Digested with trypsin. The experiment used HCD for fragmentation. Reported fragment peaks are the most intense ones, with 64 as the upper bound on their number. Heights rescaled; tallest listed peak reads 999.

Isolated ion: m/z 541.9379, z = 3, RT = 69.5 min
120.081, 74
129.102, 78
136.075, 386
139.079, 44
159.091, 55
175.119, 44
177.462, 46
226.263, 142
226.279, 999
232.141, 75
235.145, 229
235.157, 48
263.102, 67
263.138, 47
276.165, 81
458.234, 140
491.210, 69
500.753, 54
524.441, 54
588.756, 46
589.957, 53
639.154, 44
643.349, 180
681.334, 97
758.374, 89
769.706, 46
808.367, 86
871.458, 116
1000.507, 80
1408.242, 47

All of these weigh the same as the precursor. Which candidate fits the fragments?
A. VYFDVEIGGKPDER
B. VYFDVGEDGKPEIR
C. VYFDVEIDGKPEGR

Candidate C. Number of matched b and y ions: 7 for A, 5 for B and 10 for C.

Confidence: 99%
Assigned peaks: 120.081 imm. F; 136.075 imm. Y; 175.119 y1; 232.141 y2; 235.145 a2; 263.102 internal-FD; 263.138 b2; 458.234 y4; 491.210 internal-FDVE; 500.753 y9(2+); 643.349 y6; 681.334 y12(2+); 758.374 y7; 871.458 y8; 1000.507 y9